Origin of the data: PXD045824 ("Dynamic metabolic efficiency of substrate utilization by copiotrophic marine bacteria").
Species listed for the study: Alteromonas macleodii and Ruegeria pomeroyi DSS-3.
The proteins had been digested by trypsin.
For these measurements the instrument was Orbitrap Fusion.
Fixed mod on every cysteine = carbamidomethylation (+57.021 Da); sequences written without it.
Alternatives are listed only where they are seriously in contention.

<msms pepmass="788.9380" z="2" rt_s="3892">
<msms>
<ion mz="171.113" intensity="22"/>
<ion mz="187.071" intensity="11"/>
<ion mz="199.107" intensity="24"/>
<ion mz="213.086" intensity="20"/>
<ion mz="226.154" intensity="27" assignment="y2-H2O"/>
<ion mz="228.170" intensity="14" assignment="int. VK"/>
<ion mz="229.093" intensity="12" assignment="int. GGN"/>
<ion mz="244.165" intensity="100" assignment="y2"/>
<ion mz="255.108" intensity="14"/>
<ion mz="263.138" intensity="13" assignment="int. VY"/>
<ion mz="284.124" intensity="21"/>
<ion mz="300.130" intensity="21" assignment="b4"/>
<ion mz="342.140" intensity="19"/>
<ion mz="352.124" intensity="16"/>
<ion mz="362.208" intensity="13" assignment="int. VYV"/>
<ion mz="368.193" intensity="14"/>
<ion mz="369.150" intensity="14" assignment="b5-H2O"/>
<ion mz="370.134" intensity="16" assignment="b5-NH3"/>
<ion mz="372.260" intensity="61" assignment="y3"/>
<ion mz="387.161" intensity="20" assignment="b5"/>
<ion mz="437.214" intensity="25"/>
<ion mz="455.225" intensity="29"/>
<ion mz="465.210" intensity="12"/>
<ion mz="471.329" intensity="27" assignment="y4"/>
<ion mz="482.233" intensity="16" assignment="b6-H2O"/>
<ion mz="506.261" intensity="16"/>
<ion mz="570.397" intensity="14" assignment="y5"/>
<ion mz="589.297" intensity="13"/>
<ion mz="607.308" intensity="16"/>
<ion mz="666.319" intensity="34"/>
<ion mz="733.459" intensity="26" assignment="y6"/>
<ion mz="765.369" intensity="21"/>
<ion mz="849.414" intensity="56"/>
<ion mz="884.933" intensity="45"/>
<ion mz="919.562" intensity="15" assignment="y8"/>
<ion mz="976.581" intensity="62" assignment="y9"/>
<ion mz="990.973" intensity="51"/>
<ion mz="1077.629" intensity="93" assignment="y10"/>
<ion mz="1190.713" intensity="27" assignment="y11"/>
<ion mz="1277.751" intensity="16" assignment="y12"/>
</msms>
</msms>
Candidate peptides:
* AGGNSLTGSVYVVKPK, 99%
Mods: none
Precursor error: -0.4 ppm
Explained intensity: 56%
Cleavages seen: 10 of 15
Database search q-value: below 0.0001
Protein match: Malate synthase G (glcB, Q5LPK9)
Protein positions: 372-387
Order not fixed by the main ion series: A1-N4, S9-V10, P15-K16